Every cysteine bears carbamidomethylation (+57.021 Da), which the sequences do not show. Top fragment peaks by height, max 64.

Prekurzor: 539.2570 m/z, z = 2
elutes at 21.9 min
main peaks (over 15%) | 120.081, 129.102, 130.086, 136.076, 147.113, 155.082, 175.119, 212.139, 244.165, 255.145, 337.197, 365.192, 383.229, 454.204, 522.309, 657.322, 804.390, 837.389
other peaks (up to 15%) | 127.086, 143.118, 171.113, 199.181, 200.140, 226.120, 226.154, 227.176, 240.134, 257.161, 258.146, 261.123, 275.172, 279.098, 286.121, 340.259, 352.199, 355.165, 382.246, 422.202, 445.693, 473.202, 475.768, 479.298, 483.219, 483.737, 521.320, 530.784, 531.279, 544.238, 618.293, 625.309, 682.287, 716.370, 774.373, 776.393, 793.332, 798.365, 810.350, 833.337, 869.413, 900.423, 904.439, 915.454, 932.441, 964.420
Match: LGPQEMM[Oxidation]QK (0.75); or LGPQEM[Oxidation]MQK (0.25)
Too few site-determining ions to place the modification firmly.
Precursor neutral mass: 1076.499 Da
Peak annotations, assuming the first:
  129.102 y(1)-H2O
  130.086 y(1)-NH3
  143.118 a(2)
  147.113 y(1)
  171.113 b(2)
  257.161 y(2)-H2O
  258.146 y(2)-NH3
  275.172 y(2)
  422.202 y(3)
  445.693 y(7)-NH3(2+)
  454.204 y(7)(2+)
  618.293 y(5)-CH4SO
  682.287 y(5)
  793.332 y(6)-NH3
  810.350 y(6)
  900.423 y(8)-CH4SO
  964.420 y(8)

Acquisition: Sample details: organism: Metallosphaera javensis; material: whole cells; treatment: none (host monoculture). The protein sample was treated with trypsin for digestion. Fragmentation by HCD; spectra measured on Orbitrap Exploris 480.